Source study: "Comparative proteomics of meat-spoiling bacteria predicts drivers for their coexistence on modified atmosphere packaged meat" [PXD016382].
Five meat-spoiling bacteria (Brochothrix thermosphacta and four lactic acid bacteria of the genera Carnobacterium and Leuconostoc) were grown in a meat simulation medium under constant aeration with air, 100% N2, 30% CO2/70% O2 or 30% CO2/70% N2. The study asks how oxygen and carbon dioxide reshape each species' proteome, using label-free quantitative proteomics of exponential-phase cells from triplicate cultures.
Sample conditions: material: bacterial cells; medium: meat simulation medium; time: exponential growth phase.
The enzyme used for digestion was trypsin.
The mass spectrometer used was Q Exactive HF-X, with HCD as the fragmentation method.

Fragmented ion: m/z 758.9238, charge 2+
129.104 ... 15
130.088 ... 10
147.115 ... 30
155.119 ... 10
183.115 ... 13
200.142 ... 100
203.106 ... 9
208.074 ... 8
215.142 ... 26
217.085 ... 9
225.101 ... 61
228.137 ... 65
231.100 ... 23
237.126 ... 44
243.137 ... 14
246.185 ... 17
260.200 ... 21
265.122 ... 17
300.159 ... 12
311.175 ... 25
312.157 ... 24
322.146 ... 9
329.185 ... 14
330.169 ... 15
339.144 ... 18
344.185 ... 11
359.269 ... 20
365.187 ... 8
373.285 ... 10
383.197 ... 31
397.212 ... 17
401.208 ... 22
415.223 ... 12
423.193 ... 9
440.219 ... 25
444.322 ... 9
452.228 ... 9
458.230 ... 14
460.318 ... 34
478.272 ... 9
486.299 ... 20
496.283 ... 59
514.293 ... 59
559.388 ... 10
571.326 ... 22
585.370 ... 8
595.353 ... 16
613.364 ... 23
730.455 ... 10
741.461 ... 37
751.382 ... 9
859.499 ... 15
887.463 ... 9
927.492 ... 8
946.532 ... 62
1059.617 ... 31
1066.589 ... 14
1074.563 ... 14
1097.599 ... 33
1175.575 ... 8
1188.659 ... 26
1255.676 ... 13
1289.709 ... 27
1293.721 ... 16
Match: NLTEISENTAAIIK (99%)
PTMs: none
Formula: C65H113N17O24
Monoisotopic mass: 1515.8144 Da
Error: +12.3 ppm
Explained intensity: 40%
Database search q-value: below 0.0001
Protein: tetrahydrofolate synthase (C122C_1261, A0A9Q3SUP9)
Location: 189-202
Precursor neutral mass: 1515.833 Da
Residues whose order the peaks leave open: N1-L2, N8-A10
Interpreted peaks: y1 = 147.115; y2 = 260.200; y3 = 373.285; y4 = 444.322; y7 = 730.455; y8 = 859.499; y9 = 946.532; y10 = 1059.617; y11 = 1188.659; y12 = 1289.709; b2 = 228.137; b3 = 329.185; b4 = 458.230; y1-18 = 129.104; y1-17 = 130.088; b3-18 = 311.175; b3-17 = 312.157; b4-18 = 440.219; a2 = 200.142; internal-EIS = 330.169; internal-LTE = 344.185